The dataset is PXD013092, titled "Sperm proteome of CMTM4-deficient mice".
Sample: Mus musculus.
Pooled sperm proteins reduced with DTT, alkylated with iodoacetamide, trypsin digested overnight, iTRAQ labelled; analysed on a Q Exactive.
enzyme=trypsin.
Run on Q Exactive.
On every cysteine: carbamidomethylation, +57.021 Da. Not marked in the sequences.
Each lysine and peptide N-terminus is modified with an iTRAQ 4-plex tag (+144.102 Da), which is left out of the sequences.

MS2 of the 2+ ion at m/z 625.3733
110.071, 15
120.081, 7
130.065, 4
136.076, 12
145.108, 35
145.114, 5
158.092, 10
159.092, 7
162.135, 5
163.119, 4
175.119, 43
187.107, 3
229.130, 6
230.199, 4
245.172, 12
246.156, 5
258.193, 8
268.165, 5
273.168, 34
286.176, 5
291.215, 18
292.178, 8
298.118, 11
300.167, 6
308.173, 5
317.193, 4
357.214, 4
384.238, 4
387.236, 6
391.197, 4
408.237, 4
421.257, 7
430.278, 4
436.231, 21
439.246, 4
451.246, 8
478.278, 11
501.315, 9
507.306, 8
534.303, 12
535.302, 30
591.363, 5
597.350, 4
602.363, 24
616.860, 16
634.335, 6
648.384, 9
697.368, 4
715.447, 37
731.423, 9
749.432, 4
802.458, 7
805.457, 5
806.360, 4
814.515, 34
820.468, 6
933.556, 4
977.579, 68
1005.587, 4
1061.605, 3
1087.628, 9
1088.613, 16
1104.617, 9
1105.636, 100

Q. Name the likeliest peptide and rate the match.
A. QYVLTALAAR (prob. 99%)

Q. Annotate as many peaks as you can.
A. y9 = 977.579, y1 = 175.119, y7 = 715.447, tag ion = 145.108, b1 = 273.168, y8 = 814.515, b3 = 535.302, y6 = 602.363, b2 = 436.231, p-NH3++ = 616.860, immonium Y = 136.076, a1 = 245.172, y1-NH3 = 158.092, y5 = 501.315, b4 = 648.384, b5-H2O = 731.423, a3 = 507.306, b6-H2O = 802.458, b6 = 820.468, y3-NH3 = 300.167, y2-NH3 = 229.130, LTA internal = 286.176, y2 = 246.156, LTA-H2O internal = 268.165, b7 = 933.556, y4 = 430.278, b5 = 749.432, y3 = 317.193, a2 = 408.237, TALA internal = 357.214